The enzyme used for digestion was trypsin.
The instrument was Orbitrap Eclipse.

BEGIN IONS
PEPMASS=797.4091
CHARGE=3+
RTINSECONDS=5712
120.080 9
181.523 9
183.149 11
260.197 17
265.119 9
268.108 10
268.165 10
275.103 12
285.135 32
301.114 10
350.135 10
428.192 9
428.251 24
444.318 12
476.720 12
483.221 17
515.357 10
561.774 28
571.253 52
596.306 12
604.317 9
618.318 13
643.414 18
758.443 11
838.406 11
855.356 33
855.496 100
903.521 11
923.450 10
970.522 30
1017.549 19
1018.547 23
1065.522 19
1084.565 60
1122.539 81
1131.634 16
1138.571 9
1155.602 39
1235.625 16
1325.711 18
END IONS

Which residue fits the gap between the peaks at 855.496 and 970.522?
Measured gap 115.026 versus residue mass 115.027: a match to aspartate (D).

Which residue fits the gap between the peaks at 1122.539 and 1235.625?
Gap: 113.086 | Match: leucine or isoleucine (L/I) | Residue mass: 113.084

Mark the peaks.
y2 260.197
y4 444.318
y5 515.357
y6 643.414
y7 758.443
y8 855.496
y8++ 428.251
y9 970.522
y10 1084.565
y11 1155.602
y13 1325.711
b2 285.135
b8++ 428.192
b9++ 476.720
b10 1065.522
b11 1122.539
b11++ 561.774
b12 1235.625
b12++ 618.318
y11-NH3 1138.571
int(PLG) 268.165
int(AND) 301.114
int(PDQAA) 483.221
int(PGGPFD) 571.253
int(PDQAAI) 596.306
immonium F 120.080

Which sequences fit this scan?
FHPGGPFDPLGLANDPDQAAILK
Confidence in the match: 99%

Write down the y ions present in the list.
y2, y4, y5, y6, y7, y8, y9, y10, y11 and y13.

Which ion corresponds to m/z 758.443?
The identity of the m/z 758.443 peak is y7: the last 7 residues (DQAAILK), charge 1+.